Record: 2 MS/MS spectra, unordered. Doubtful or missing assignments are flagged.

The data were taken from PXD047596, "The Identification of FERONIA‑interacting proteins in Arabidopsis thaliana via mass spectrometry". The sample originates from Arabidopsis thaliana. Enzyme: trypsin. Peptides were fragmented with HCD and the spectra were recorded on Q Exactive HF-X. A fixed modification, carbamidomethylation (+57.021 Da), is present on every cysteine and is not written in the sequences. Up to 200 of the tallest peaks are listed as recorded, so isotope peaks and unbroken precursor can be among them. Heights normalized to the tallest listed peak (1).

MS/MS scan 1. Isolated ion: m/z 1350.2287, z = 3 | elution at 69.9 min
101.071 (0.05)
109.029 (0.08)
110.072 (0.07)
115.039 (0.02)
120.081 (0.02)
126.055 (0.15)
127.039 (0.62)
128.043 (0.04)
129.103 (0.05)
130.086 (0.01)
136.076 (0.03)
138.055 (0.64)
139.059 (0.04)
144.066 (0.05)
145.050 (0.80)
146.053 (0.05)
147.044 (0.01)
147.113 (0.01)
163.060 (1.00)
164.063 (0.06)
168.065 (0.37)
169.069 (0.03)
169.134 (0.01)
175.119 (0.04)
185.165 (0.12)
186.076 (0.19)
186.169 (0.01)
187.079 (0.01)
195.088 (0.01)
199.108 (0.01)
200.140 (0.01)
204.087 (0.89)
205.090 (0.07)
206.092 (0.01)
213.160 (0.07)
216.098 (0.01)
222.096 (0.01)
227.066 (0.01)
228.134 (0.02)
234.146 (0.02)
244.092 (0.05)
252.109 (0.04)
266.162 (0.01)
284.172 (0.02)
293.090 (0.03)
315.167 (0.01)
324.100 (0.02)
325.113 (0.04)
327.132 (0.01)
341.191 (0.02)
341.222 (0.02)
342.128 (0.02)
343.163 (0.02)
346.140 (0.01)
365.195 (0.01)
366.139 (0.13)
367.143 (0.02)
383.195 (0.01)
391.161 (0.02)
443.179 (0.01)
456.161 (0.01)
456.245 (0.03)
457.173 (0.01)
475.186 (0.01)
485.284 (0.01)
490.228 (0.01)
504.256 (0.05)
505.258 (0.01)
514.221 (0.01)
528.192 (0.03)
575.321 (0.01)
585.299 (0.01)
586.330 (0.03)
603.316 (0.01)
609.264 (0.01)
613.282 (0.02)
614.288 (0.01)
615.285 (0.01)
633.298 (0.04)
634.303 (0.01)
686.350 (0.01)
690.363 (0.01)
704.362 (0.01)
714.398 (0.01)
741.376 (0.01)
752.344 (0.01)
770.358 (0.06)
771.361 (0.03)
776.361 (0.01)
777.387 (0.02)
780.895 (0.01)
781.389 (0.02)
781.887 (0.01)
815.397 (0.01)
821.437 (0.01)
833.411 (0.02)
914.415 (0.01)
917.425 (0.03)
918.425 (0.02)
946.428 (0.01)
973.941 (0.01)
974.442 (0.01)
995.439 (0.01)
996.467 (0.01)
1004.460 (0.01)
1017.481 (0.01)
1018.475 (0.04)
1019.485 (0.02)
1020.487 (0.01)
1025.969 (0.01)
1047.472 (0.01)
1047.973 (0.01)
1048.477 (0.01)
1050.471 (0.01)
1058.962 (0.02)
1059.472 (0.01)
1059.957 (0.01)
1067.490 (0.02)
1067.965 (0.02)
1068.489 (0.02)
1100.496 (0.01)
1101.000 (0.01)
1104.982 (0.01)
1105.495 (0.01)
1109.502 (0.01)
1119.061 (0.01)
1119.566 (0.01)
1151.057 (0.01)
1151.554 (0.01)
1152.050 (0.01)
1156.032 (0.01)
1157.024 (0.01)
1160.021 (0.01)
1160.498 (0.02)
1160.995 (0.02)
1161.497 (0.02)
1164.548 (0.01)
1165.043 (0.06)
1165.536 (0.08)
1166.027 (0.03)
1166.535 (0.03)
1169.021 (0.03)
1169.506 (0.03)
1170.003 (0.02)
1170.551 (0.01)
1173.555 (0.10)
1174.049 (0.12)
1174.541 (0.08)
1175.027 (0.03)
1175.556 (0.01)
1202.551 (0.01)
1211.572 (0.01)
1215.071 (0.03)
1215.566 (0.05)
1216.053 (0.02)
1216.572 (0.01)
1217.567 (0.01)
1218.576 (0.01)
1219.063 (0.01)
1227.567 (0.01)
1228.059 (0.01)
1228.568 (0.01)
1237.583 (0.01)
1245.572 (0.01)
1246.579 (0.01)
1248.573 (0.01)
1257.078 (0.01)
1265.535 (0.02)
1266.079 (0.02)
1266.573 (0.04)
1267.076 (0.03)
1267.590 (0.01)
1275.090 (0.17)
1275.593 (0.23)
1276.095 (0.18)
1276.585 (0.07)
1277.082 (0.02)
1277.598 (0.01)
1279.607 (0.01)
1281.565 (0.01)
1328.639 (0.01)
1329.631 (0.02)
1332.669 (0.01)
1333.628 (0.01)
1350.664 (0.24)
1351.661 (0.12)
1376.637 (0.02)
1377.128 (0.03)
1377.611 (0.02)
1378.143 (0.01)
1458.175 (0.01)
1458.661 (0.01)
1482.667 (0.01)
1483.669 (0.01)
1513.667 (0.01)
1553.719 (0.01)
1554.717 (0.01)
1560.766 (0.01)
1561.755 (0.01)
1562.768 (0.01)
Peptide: IVQDFTEYAN[Glycan:HexNAc2Hex8]FTFHEYGHK (90%)
Matched intensity: 47%
Neutral mass: 4047.664 Da
Fragment assignments:
101.071 → imm. Q
110.072 → imm. H
120.081 → imm. F
129.103 → y1-H2O
136.076 → imm. Y
138.055 → oxonium HexNAc fragment
139.059 → oxonium HexNAc fragment+i
144.066 → oxonium HexNAc fragment
147.113 → y1
168.065 → oxonium HexNAc-2H2O
169.069 → oxonium HexNAc-2H2O+i
185.165 → a2
186.076 → oxonium HexNAc-H2O
186.169 → a2+i
187.079 → oxonium HexNAc-H2O+i
195.088 → internal GH
200.140 → internal VQ-CO
204.087 → oxonium HexNAc
205.090 → oxonium HexNAc+i
206.092 → oxonium HexNAc+2i
213.160 → b2
216.098 → internal QD-CO
228.134 → internal VQ
244.092 → internal QD
266.162 → y2-H2O
284.172 → y2
341.191 → y3
341.222 → b3
343.163 → internal VQD
366.139 → oxonium HexHexNAc
367.143 → oxonium HexHexNAc+i
391.161 → internal QDF
456.245 → b4
490.228 → internal VQDF
504.256 → y4
505.258 → y4+i
528.192 → oxonium Hex2HexNAc
633.298 → y5
634.303 → y5+i
704.362 → b6
770.358 → y6
771.361 → y6+i
815.397 → b7-H2O
833.411 → b7
917.425 → y7
918.425 → y7+i
996.467 → b8
1018.475 → y8
1019.485 → y8+i
1020.487 → y8+2i
1058.962 → y17-NH3²⁺
1059.472 → y17-NH3²⁺+i
1100.496 → b18²⁺
1101.000 → b18²⁺+i
1173.555 → Y0²⁺
1174.049 → Y0²⁺+i
1174.541 → Y0²⁺+2i
1275.090 → Y1²⁺
1275.593 → Y1²⁺+i
1276.095 → Y1²⁺+2i
1376.637 → Y2²⁺
1377.128 → Y2²⁺+i

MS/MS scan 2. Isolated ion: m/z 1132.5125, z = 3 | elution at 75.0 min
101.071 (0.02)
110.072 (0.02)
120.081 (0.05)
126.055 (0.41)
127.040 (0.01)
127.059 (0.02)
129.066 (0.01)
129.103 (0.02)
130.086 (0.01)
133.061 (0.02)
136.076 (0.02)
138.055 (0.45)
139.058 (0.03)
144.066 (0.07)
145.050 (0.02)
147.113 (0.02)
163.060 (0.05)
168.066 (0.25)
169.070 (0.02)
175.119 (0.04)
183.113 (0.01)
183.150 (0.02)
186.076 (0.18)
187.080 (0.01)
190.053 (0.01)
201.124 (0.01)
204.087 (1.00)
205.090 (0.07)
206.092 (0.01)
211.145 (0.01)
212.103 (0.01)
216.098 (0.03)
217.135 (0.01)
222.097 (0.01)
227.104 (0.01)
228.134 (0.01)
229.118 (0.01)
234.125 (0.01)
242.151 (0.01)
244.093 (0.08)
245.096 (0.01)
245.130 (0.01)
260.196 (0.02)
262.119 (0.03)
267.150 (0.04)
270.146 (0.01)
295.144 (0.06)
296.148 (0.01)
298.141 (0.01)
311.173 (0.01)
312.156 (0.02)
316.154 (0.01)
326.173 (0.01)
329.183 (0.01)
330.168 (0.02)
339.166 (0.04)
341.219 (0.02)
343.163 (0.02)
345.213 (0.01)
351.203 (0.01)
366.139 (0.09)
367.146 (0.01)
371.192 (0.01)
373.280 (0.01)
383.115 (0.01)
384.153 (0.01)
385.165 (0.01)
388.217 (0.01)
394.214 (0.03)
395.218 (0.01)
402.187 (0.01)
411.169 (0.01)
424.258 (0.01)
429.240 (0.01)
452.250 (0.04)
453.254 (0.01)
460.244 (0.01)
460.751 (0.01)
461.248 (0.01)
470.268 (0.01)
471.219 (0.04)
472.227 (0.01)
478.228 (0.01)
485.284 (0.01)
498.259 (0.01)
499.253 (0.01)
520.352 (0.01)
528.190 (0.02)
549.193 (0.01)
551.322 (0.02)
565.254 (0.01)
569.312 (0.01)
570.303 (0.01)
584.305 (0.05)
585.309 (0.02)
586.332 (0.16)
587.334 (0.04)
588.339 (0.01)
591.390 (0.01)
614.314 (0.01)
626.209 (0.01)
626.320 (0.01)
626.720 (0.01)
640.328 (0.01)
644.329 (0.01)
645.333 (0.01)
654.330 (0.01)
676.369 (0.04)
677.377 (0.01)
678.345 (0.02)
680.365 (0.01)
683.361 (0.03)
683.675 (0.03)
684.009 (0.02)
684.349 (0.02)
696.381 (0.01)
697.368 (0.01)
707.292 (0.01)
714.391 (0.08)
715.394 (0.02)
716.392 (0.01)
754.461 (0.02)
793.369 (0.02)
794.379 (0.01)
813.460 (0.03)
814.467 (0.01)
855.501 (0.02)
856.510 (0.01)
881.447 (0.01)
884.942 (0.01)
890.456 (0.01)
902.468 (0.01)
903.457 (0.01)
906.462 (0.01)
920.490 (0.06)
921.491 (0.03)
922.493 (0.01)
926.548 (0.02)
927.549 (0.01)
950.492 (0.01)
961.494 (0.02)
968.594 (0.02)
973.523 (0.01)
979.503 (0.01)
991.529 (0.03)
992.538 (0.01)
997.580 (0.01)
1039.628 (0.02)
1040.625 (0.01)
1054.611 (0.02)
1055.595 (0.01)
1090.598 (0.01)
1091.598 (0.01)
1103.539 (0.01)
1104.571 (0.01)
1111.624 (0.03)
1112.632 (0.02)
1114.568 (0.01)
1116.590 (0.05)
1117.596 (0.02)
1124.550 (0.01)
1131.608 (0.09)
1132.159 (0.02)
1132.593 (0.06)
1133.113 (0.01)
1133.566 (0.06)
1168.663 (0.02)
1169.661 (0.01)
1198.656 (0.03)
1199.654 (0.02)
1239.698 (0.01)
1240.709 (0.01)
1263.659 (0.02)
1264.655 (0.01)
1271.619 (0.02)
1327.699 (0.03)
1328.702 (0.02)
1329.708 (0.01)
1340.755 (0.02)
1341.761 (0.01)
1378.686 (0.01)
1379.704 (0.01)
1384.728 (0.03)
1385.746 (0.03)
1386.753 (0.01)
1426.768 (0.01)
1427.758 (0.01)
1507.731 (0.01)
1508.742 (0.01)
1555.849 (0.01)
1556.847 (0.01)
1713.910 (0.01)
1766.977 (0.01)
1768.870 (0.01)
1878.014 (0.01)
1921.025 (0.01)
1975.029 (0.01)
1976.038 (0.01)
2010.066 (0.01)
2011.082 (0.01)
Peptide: no confident match
Neutral mass: 3394.516 Da